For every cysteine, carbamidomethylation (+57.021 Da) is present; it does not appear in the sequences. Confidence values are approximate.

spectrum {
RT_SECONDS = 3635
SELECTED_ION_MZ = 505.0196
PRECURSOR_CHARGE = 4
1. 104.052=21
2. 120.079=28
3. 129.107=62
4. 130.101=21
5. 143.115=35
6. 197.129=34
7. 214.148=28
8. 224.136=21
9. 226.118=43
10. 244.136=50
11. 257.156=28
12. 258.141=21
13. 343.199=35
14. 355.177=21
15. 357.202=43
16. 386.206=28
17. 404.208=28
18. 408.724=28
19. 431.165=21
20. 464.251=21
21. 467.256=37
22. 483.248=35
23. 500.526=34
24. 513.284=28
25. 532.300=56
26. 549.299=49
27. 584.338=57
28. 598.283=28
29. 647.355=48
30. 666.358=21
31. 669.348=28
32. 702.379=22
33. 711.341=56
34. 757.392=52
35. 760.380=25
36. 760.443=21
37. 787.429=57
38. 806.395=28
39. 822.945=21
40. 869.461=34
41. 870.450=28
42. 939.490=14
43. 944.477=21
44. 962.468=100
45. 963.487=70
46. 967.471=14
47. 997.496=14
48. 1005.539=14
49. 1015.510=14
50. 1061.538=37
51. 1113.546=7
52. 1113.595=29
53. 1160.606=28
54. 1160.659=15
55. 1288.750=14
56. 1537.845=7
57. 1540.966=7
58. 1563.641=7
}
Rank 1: QLMAGLDKVVSDLDKQEK, 0.90
PTMs: none
Formula: C86H149N23O30S
Precursor error: -3.4 ppm
Intensity explained: 35%
Bond coverage: 8 of 17
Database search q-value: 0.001
Neutral mass: 2016.049 Da
Residues whose order the peaks leave open: Q1-M3, G5-L6, D7-K8, S11-D14, Q16-K18
Peak identities:
104.052 → immonium M
224.136 → b2-H2O+
258.141 → y2-H2O+
355.177 → b3-H2O+
386.206 → y3-H2O+
404.208 → y3+
483.248 → b5-H2O+
500.526 → precursor-H2O++++
532.300 → y4+
702.379 → y12++
711.341 → b7-H2O+
787.429 → y14++
822.945 → y15++
939.490 → b9-NH3+
944.477 → y8-H2O+
962.468 → y8+
1061.538 → y9+
1160.606 → y10+

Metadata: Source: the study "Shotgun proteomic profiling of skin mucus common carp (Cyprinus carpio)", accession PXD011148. The sample was taken from Cyprinus carpio. Experimental condition: material: skin mucus; treatment: Ichthyophthirius multifiliis exposure by cohabitation; time: 9 days post-exposure; group: exposed 9 days. Cleaved with trypsin. The measurements were made on TripleTOF 5600.